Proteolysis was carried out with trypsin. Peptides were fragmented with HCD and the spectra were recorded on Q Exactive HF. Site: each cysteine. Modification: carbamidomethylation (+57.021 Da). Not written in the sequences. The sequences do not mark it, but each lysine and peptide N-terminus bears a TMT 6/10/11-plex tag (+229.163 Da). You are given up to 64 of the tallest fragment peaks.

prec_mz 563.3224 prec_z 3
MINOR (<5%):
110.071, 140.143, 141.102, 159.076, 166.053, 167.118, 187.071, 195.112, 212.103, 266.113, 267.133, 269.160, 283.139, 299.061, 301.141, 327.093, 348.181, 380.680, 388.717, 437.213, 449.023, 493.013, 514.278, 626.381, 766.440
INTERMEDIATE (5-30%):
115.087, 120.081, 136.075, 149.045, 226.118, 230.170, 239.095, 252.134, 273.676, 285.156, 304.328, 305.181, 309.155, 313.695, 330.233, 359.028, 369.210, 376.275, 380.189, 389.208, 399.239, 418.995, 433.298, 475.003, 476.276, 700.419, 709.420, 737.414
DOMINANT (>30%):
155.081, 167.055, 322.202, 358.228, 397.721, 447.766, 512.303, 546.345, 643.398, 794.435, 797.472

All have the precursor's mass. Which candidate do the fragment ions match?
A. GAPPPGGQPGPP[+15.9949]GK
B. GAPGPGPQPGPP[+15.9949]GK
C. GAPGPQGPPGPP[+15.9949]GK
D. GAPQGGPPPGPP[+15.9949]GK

Option C: GAPGPQGPPGPP[+15.9949]GK.

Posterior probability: 90%
Peak assignments: 447.766 y7^2+, 322.202 y4^2+, 512.303 b4, 643.398 y4, 794.435 b7, 546.345 y3, 358.228 b2, 797.472 y6, 155.081 int. PG, 252.134 int. PGP, 737.414 b6, 700.419 y5, 273.676 y3^2+, 399.239 y6^2+, 226.118 int. PQ, 309.155 int. GPPG, 230.170 whole tag, 476.276 y8^2+, 433.298 y2, 330.233 a2, 709.420 a6, 376.275 y1, 283.139 int. GPQ, 167.118 int. PP-CO, 195.112 int. PP, 766.440 a7, 437.213 int. PGPQG